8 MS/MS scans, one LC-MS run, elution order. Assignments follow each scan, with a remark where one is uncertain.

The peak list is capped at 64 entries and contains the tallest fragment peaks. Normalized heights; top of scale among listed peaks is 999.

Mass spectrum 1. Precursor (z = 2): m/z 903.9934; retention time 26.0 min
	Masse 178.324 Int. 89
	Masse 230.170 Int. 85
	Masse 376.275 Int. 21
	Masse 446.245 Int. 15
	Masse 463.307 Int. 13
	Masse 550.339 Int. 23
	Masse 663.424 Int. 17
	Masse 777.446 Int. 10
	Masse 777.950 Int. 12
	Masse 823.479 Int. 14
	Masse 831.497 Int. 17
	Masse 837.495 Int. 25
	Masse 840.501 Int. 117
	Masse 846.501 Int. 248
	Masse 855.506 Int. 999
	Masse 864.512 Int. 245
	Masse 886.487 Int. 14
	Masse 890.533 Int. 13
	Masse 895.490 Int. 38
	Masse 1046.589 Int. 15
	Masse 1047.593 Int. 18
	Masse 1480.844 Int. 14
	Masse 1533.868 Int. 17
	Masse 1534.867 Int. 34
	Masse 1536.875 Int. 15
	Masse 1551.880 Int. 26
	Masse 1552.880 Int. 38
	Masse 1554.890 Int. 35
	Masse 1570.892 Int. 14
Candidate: [TMT6plex]-SESK[TMT6plex]SS[Phospho]ISSK[TMT6plex]
Estimated probability: 0.40
Other possibilities: [TMT6plex]-SESK[TMT6plex]S[Phospho]SISSK[TMT6plex] (confidence 0.35); [TMT6plex]-SES[Phospho]K[TMT6plex]SSISSK[TMT6plex] (confidence 0.15)
Marked peaks (first sequence): [(230.170, "whole tag"), (376.275, "y1"), (446.245, "b2"), (463.307, "y2"), (550.339, "y3"), (663.424, "y4"), (890.533, "b4"), (1046.589, "b6-H3PO4"), (1047.593, "b6-H3PO4 isotope")]

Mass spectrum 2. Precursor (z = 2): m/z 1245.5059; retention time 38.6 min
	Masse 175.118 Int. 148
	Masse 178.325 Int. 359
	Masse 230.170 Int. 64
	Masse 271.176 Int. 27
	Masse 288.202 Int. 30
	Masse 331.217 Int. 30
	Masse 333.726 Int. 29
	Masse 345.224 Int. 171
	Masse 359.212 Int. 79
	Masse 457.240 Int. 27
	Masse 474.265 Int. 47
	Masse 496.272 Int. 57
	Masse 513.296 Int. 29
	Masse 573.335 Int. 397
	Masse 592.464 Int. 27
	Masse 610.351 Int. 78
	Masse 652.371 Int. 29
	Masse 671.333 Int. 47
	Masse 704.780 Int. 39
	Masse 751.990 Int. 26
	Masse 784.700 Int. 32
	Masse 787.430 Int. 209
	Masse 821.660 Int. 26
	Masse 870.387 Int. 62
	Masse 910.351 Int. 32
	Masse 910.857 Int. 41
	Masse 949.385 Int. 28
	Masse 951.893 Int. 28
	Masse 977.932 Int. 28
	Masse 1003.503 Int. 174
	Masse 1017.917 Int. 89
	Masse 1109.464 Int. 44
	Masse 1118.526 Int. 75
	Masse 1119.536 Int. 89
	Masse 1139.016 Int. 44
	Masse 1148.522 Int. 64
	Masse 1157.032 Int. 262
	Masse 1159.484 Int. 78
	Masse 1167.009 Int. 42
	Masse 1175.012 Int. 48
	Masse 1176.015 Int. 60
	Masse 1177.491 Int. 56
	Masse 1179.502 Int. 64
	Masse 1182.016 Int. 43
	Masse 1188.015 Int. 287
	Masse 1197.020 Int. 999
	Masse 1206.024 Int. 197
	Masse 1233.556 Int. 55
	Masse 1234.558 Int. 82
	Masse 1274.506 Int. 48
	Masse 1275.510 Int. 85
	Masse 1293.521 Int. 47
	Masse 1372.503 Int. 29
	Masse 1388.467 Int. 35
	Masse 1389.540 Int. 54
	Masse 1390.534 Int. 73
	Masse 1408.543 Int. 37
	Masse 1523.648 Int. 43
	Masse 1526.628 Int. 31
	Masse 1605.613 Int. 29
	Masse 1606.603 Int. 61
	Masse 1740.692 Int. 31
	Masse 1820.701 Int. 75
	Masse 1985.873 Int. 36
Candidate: [TMT6plex]-EHRC[Methylthio]S[Phospho]SSDDDTDVDVEGLR
Estimated probability: 0.50
Other possibilities: [TMT6plex]-EHRC[Methylthio]SSS[Phospho]DDDTDVDVEGLR (confidence 0.30); [TMT6plex]-EHRC[Methylthio]SS[Phospho]SDDDTDVDVEGLR (confidence 0.20)
Marked peaks (first sequence): [(175.118, "y1"), (230.170, "whole tag"), (271.176, "y2-NH3"), (288.202, "y2"), (331.217, "a1"), (345.224, "y3"), (359.212, "b1"), (457.240, "y4-NH3"), (474.265, "y4"), (496.272, "b2"), (573.335, "y5"), (652.371, "b3"), (671.333, "y6-NH3"), (787.430, "y7"), (870.387, "b5-H3PO4"), (910.351, "b14-H3PO4++"), (910.857, "b14-H3PO4++ isotope"), (1003.503, "y9"), (1109.464, "b18-H3PO4++"), (1118.526, "y10"), (1119.536, "y10 isotope"), (1159.484, "b8-H3PO4"), (1233.556, "y11"), (1234.558, "y11 isotope"), (1274.506, "b9-H3PO4"), (1389.540, "b10-H3PO4"), (1390.534, "b10-H3PO4 isotope"), (1605.613, "b12-H3PO4")]

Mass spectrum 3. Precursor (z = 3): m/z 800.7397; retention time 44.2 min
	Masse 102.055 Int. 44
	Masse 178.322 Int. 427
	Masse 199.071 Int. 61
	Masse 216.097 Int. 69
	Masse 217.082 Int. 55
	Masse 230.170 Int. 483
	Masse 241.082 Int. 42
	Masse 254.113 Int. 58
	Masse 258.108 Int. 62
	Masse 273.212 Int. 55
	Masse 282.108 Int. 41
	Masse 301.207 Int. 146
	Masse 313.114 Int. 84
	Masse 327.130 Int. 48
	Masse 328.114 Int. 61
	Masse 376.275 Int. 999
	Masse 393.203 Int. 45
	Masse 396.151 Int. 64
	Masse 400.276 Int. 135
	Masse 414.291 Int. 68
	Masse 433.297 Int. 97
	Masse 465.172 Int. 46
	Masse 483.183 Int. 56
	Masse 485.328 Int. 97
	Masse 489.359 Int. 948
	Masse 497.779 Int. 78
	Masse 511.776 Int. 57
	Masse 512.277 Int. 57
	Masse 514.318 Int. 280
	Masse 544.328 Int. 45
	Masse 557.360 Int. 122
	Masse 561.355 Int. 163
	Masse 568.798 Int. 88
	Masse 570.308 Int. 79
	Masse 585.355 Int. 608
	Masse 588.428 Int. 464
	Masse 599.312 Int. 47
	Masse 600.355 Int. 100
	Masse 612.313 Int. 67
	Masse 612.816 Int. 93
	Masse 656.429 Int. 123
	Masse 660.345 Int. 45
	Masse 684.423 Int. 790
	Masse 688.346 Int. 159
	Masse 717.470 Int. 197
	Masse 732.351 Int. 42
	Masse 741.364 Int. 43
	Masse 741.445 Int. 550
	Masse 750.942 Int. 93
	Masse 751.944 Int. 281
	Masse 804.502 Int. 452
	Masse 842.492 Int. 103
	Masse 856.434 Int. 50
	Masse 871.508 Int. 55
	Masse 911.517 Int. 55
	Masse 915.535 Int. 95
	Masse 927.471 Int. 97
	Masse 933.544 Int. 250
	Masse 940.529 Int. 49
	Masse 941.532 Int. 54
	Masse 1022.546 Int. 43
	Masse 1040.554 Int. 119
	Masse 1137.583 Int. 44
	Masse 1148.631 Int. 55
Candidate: [TMT6plex]-AVNAVGTS[Phospho]ENSQESEVIK[TMT6plex]
Estimated probability: 0.95
Other possibilities: -
Marked peaks: [(102.055, "immonium E"), (199.071, "ES-H2O internal"), (216.097, "SQ internal"), (217.082, "ES internal"), (230.170, "whole tag"), (258.108, "QE internal"), (273.212, "a1"), (301.207, "b1"), (376.275, "y1"), (400.276, "b2"), (489.359, "y2"), (514.318, "b3"), (557.360, "a4"), (585.355, "b4"), (588.428, "y3"), (656.429, "a5"), (684.423, "b5"), (717.470, "y4"), (741.445, "b6"), (804.502, "y5"), (842.492, "b7"), (911.517, "b8-H3PO4"), (915.535, "y6-H2O"), (933.544, "y6"), (1040.554, "b9-H3PO4"), (1148.631, "y8")]

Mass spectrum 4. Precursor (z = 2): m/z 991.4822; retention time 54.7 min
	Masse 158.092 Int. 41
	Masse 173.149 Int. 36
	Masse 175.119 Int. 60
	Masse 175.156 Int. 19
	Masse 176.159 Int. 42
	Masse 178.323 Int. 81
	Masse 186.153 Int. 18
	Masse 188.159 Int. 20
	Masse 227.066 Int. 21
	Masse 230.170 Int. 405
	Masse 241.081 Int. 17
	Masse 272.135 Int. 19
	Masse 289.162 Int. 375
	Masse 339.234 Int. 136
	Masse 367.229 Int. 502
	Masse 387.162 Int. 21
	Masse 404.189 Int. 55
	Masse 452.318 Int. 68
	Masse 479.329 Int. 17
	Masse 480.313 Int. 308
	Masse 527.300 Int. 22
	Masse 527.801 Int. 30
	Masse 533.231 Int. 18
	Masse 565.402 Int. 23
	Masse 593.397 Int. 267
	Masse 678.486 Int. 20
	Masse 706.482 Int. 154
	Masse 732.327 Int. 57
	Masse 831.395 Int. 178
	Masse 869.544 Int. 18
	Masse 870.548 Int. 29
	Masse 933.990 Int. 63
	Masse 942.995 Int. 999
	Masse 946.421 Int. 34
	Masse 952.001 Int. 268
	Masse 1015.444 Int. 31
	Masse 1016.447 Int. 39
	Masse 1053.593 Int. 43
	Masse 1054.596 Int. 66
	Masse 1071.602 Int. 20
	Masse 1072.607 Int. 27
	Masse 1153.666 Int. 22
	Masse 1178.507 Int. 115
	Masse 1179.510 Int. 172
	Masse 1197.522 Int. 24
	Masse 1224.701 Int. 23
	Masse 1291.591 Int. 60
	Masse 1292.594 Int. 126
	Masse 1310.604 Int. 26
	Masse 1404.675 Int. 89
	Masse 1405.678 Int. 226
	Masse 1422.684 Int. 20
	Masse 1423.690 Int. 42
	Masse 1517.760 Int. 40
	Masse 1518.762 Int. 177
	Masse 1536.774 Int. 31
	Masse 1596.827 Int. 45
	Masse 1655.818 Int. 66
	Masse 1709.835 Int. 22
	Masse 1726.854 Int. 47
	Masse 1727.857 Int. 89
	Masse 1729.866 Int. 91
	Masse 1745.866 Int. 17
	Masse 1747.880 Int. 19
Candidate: [TMT6plex]-HILIYS[Phospho]DVAQEDGGR
Estimated probability: 0.99
Other possibilities: -
Marked peaks: [(158.092, "y1-NH3"), (175.119, "y1"), (230.170, "whole tag"), (272.135, "y3-NH3"), (289.162, "y3"), (339.234, "a1"), (367.229, "b1"), (387.162, "y4-NH3"), (404.189, "y4"), (452.318, "a2"), (480.313, "b2"), (527.300, "b7-H3PO4++"), (533.231, "y5"), (565.402, "a3"), (593.397, "b3"), (678.486, "a4"), (706.482, "b4"), (732.327, "y7"), (831.395, "y8"), (869.544, "b5"), (946.421, "y9"), (1015.444, "y10-H3PO4"), (1016.447, "y10-H3PO4 isotope"), (1053.593, "b7-H3PO4"), (1178.507, "y11-H3PO4"), (1291.591, "y12-H3PO4"), (1404.675, "y13-H3PO4"), (1517.760, "y14-H3PO4")]

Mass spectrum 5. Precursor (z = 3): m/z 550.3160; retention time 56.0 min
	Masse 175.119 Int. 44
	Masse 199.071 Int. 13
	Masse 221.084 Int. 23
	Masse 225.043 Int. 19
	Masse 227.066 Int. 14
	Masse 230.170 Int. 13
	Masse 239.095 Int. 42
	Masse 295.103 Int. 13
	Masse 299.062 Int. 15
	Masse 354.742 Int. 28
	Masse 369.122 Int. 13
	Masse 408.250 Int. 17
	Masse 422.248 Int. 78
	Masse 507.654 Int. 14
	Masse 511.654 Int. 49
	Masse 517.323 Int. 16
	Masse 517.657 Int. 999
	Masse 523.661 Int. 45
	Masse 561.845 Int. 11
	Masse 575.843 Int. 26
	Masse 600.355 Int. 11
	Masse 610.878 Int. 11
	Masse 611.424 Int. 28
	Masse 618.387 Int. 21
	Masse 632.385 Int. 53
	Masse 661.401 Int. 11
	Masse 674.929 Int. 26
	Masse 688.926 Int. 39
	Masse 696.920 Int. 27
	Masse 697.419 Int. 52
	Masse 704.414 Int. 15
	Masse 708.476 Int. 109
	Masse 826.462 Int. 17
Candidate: [TMT6plex]-TLSS[Phospho]SRPPLLLR
Estimated probability: 0.35
Other possibilities: [TMT6plex]-TLS[Phospho]SSRPPLLLR (confidence 0.35); [TMT6plex]-TLSSS[Phospho]RPPLLLR (confidence 0.25)
Marked peaks (first sequence): [(175.119, "y1"), (230.170, "whole tag"), (354.742, "y6++"), (422.248, "b6-H3PO4++"), (517.657, "p-H3PO4+++"), (575.843, "b9-H3PO4++"), (600.355, "b4-H3PO4"), (610.878, "y11-H3PO4++"), (611.424, "y5"), (632.385, "b10-H3PO4++"), (688.926, "b11-H3PO4++"), (708.476, "y6")]

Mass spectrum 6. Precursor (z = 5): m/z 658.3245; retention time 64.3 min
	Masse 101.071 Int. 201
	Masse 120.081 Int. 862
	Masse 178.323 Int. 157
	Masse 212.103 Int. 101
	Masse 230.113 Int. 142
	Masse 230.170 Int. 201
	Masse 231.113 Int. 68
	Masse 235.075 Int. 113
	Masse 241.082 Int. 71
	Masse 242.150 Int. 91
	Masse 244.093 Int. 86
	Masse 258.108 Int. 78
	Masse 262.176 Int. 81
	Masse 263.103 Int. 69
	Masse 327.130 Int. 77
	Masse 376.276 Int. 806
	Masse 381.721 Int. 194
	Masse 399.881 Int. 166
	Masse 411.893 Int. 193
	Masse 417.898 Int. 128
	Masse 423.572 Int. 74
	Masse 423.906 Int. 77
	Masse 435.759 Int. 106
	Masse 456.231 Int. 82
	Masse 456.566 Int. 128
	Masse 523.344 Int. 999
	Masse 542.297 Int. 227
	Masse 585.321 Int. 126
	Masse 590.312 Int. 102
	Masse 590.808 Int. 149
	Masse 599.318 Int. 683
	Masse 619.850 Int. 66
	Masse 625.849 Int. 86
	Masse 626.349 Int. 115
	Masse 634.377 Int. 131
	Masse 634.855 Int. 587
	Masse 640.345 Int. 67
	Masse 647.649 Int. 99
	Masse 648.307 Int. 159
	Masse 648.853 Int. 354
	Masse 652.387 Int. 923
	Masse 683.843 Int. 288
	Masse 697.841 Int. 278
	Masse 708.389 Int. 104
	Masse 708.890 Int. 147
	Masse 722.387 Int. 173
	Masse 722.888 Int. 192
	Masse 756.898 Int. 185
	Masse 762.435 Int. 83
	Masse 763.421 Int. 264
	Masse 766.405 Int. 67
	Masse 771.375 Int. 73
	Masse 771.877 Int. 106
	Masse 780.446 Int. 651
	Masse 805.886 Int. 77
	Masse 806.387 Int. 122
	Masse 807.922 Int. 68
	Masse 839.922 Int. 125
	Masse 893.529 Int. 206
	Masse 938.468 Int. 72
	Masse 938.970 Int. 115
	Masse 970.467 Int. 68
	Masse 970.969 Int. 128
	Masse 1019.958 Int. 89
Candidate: [TMT6plex]-RRAGAEGS[Phospho]SNVFSM[Oxidation]FDQTQIQEFK[TMT6plex]
Estimated probability: 0.50
Other possibilities: [TMT6plex]-RRAGAEGSS[Phospho]NVFSM[Oxidation]FDQTQIQEFK[TMT6plex] (confidence 0.50)
Marked peaks (first sequence): [(101.071, "immonium Q"), (120.081, "immonium F"), (212.103, "QT-H2O internal"), (230.113, "QT internal"), (230.170, "whole tag"), (235.075, "SM[Oxidation] internal"), (242.150, "QI internal"), (244.093, "DQ internal"), (258.108, "QE internal"), (262.176, "y2++"), (263.103, "FD internal"), (376.276, "y1"), (381.721, "y4-H2O++"), (435.759, "b6++"), (523.344, "y2"), (542.297, "b9-H3PO4++"), (599.318, "b10-H3PO4++"), (625.849, "y8++"), (626.349, "y8++ isotope"), (634.377, "y3-H2O"), (648.307, "b10++"), (648.853, "b11-H3PO4++"), (652.387, "y3"), (697.841, "b11++"), (722.387, "b12-H3PO4++"), (722.888, "b12-H3PO4++ isotope"), (756.898, "y10++"), (762.435, "y4-H2O"), (763.421, "y4-NH3"), (771.375, "b12++"), (771.877, "b12++ isotope"), (780.446, "y4"), (805.886, "b13-H2O++"), (806.387, "b13-H2O++ isotope"), (893.529, "y5"), (938.468, "y13-H2O++"), (938.970, "y13-H2O++ isotope"), (970.467, "b16-H3PO4++"), (970.969, "b16-H3PO4++ isotope")]

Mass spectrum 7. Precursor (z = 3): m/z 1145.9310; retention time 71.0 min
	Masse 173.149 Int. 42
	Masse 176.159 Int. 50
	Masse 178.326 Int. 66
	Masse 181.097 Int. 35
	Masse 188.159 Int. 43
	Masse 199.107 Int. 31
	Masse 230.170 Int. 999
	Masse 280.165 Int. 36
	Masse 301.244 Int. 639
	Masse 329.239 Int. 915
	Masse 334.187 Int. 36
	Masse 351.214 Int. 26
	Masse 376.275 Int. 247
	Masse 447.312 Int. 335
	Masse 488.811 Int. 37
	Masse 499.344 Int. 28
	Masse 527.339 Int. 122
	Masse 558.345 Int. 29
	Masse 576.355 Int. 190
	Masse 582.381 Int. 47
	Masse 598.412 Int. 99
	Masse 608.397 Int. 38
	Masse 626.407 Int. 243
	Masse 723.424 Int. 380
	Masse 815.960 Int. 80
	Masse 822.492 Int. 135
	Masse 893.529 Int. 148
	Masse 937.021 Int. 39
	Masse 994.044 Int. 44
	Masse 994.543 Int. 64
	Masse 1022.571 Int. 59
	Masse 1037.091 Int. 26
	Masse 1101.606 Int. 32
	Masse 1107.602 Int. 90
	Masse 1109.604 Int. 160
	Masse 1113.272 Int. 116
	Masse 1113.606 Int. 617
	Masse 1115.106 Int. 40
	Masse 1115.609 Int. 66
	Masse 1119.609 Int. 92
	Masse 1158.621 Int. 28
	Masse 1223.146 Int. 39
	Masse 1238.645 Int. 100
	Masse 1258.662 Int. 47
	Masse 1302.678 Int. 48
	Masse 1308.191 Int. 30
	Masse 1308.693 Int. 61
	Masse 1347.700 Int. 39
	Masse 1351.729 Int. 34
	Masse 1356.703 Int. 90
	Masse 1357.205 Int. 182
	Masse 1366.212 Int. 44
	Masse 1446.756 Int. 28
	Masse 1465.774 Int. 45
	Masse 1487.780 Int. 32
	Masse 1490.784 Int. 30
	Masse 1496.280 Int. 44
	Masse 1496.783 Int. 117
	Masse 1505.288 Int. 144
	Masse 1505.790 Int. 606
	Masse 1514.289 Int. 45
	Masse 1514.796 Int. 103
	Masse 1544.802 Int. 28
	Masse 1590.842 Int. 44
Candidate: [TMT6plex]-VPTVPPRPGSSLSGS[Phospho]IENLESEAVFEAK[TMT6plex]
Estimated probability: 0.45
Other possibilities: [TMT6plex]-VPTVPPRPGSSLS[Phospho]GSIENLESEAVFEAK[TMT6plex] (confidence 0.25); [TMT6plex]-VPTVPPRPGSS[Phospho]LSGSIENLESEAVFEAK[TMT6plex] (confidence 0.15); [TMT6plex]-VPTVPPRPGS[Phospho]SLSGSIENLESEAVFEAK[TMT6plex] (confidence 0.10)
Marked peaks (first sequence): [(181.097, "PT-H2O internal"), (199.107, "PT internal"), (230.170, "whole tag"), (280.165, "y3-NH3++"), (301.244, "a1"), (329.239, "b1"), (351.214, "PPR internal"), (376.275, "y1"), (447.312, "y2"), (488.811, "b7++"), (499.344, "a3"), (527.339, "b3"), (558.345, "y3-H2O"), (576.355, "y3"), (598.412, "a4"), (608.397, "b4-H2O"), (626.407, "b4"), (723.424, "y4"), (815.960, "b15-H3PO4++"), (822.492, "y5"), (893.529, "y6"), (937.021, "b17-H3PO4++"), (994.044, "b18-H3PO4++"), (994.543, "b18-H3PO4++ isotope"), (1022.571, "y7"), (1109.604, "y8"), (1113.272, "p-H3PO4+++"), (1115.106, "b20-H3PO4++"), (1115.609, "b20-H3PO4++ isotope"), (1158.621, "b21-H3PO4++"), (1223.146, "b22-H3PO4++"), (1238.645, "y9"), (1258.662, "b23-H3PO4++"), (1308.191, "b24-H3PO4++"), (1308.693, "b24-H3PO4++ isotope"), (1351.729, "y10"), (1356.703, "y24-H3PO4++"), (1357.205, "y24-H3PO4++ isotope"), (1465.774, "y11"), (1505.288, "y27-H3PO4++")]

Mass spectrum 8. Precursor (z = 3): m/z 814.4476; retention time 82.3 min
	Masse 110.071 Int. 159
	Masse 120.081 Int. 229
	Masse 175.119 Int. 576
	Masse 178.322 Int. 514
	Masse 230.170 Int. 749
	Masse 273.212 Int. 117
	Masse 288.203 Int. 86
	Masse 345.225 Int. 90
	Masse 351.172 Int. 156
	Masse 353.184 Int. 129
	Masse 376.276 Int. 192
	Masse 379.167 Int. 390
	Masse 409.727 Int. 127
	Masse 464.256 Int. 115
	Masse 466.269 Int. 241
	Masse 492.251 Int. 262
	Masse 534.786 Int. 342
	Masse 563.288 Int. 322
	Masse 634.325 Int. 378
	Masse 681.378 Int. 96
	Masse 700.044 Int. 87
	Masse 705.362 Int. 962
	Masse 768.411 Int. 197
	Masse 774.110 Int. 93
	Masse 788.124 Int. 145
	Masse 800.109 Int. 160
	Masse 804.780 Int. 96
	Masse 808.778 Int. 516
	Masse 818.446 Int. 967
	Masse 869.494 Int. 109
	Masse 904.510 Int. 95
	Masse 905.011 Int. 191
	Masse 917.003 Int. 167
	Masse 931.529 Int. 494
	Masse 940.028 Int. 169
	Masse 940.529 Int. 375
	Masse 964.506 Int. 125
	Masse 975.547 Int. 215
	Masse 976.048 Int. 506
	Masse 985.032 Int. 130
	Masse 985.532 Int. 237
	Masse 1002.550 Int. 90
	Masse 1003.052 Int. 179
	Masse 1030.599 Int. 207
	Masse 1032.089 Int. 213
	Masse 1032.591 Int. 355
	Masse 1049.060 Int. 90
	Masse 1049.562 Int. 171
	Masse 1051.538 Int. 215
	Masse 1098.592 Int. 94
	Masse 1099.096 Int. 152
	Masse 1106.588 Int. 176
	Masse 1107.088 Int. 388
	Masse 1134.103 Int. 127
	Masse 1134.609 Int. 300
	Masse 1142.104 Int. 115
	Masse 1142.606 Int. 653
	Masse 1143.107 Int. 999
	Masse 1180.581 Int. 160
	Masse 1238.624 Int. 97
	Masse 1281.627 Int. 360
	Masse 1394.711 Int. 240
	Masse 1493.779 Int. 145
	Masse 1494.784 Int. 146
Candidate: [TMT6plex]-C[Methylthio]LAAALIVLTESGRSAHQVAR
Estimated probability: 0.99
Other possibilities: -
Marked peaks: [(110.071, "immonium H"), (175.119, "y1"), (230.170, "whole tag"), (345.225, "y3"), (351.172, "a1"), (379.167, "b1"), (464.256, "a2"), (492.251, "b2"), (534.786, "y10++"), (563.288, "b3"), (634.325, "b4"), (681.378, "y6"), (705.362, "b5"), (768.411, "y7"), (808.778, "p-NH3+++"), (818.446, "b6"), (904.510, "y17++"), (905.011, "y17++ isotope"), (931.529, "b7"), (940.028, "y18++"), (940.529, "y18++ isotope"), (964.506, "y9-NH3"), (975.547, "y19++"), (985.032, "b17++"), (985.532, "b17++ isotope"), (1030.599, "b8"), (1032.089, "y20++"), (1032.591, "y20++ isotope"), (1049.060, "b18++"), (1049.562, "b18++ isotope"), (1051.538, "y10-NH3"), (1098.592, "b19++"), (1099.096, "b19++ isotope"), (1134.103, "b20++"), (1134.609, "b20++ isotope"), (1180.581, "y11-NH3"), (1281.627, "y12-NH3"), (1394.711, "y13-NH3"), (1493.779, "y14-NH3"), (1494.784, "y14-NH3 isotope")]

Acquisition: Sample source (organism): Mus musculus. The sample: strain: C57BL/6J; material: quadriceps muscle; extract: TiO2 phosphopeptide enrichment (acetyl-lysine flow-through); sex: female; mixed groups: young, aged, aged + Corylin, pooled reference. Peptides were produced with trypsin as the protease. The data come from Orbitrap Fusion Lumos.